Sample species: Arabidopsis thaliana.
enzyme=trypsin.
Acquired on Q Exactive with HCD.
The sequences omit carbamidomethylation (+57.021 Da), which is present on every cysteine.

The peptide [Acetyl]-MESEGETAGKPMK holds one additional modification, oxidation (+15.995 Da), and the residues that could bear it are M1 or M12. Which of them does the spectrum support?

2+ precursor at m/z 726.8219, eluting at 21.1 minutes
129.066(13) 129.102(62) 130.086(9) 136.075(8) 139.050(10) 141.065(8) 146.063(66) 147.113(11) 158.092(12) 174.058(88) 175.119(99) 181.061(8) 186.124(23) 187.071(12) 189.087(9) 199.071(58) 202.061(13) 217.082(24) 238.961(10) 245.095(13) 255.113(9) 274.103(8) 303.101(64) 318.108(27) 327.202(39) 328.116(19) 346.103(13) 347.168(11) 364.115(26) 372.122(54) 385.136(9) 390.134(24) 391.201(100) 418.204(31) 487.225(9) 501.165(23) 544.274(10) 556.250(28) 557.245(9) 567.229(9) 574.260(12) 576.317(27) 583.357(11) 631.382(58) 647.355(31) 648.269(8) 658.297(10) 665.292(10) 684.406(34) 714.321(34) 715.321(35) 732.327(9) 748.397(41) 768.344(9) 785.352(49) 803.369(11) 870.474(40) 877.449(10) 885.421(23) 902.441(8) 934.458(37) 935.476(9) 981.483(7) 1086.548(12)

b1 at 174.058, b2 at 303.101 and y3 at 391.201: consistent with M12, not with M1. Result: site M12, [Acetyl]-MESEGETAGKPM[Oxidation]K.

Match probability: 99%
Annotated peaks: 129.102 = y1-H2O; 130.086 = y1-NH3; 146.063 = a1; 147.113 = y1; 174.058 = b1; 274.103 = int SEG; 303.101 = b2; 327.202 = y3-CH4SO; 372.122 = b3-H2O; 390.134 = b3; 391.201 = y3; 501.165 = b4-H2O; 576.317 = y5; 583.357 = y6-CH4SO; 647.355 = y6; 684.406 = y7-CH4SO; 748.397 = y7; 870.474 = y9-CH4SO; 877.449 = y8; 934.458 = y9; 1086.548 = y11-CH4SO